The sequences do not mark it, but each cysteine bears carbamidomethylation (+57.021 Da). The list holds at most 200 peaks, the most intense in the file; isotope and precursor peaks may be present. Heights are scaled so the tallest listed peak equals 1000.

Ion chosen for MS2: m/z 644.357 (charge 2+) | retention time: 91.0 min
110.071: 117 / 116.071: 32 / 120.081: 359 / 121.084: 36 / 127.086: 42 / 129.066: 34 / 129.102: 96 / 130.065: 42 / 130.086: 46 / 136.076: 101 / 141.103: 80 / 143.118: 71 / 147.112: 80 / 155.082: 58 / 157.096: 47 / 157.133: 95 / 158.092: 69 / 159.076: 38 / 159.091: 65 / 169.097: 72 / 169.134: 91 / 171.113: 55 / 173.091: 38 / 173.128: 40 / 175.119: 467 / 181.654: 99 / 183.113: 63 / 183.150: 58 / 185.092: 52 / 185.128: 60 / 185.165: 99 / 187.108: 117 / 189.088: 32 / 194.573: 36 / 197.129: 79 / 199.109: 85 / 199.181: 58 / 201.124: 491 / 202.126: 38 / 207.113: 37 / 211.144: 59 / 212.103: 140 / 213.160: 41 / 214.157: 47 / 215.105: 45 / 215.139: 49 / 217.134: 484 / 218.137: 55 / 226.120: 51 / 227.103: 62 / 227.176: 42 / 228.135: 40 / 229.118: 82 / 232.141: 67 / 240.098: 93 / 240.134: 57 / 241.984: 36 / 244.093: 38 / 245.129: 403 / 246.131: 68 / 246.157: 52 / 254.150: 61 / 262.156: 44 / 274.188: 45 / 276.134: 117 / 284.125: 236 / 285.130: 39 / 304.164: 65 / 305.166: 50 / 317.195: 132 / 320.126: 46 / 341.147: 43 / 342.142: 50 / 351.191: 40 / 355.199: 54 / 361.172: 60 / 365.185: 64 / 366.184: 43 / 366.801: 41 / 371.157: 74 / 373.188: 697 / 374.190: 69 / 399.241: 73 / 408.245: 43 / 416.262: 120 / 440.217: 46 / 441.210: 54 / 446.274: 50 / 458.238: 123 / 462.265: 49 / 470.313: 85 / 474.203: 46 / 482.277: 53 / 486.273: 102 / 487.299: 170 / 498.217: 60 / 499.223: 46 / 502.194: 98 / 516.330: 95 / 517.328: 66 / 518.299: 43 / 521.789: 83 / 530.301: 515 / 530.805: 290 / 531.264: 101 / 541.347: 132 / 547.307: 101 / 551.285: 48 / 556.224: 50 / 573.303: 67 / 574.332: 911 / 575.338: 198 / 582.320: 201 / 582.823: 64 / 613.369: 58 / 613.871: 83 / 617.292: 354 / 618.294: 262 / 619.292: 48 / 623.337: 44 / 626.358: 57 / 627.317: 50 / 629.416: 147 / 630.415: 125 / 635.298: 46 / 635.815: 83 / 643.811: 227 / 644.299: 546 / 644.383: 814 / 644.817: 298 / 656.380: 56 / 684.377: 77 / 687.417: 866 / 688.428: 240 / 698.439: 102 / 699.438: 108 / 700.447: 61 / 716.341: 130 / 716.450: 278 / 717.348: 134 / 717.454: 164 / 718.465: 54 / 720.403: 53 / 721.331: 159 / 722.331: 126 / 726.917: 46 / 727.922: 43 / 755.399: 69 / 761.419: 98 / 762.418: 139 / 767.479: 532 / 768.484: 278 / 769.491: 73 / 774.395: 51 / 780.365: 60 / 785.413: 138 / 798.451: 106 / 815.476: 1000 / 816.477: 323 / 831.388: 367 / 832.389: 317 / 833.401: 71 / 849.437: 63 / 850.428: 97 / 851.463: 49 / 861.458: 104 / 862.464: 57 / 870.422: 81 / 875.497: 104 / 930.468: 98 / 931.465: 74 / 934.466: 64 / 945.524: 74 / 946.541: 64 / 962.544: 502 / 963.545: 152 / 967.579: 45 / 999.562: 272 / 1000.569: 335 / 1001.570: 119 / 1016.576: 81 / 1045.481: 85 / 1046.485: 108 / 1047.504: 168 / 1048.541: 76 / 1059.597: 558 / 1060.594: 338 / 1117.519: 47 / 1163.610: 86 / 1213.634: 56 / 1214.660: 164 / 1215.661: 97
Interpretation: DIPFQISAVAAR (prob. 99%)
Share of listed intensity explained: 35%
Bond coverage: 10 of 11
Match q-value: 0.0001
Protein's organism: Mycobacterium tuberculosis
Precursor neutral mass: 1286.699 Da
Residues the ladder does not order: D1-I2
Ion assignments: y1 at 175.119; y2 at 246.157; y3 at 317.195; y4 at 416.262; y5 at 487.299; y6 at 574.332; y7 at 687.417; y8 at 815.476; y8²⁺ at 408.245; y9 at 962.544; y10 at 1059.597; y10²⁺ at 530.301; b2 at 229.118; y1-NH3 at 158.092; y4-NH3 at 399.241; y8-NH3 at 798.451; y9-NH3 at 945.524; y10-NH3²⁺ at 521.789; a2 at 201.124; int. PFQ at 373.188; int. IPFQ at 486.273; int. PFQIS at 573.303; imm F at 120.081; imm F M+1 at 121.084; a2 M+1 at 202.126; int. PFQ M+1 at 374.190; y10²⁺ M+1 at 530.805; y6 M+1 at 575.338; y8 M+1 at 816.477; y9 M+1 at 963.545; y10 M+1 at 1060.594

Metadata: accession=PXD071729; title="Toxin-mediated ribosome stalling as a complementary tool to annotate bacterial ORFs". Biological source: Mycobacterium tuberculosis H37Rv. Digest: trypsin. MS/MS acquired on Orbitrap Eclipse.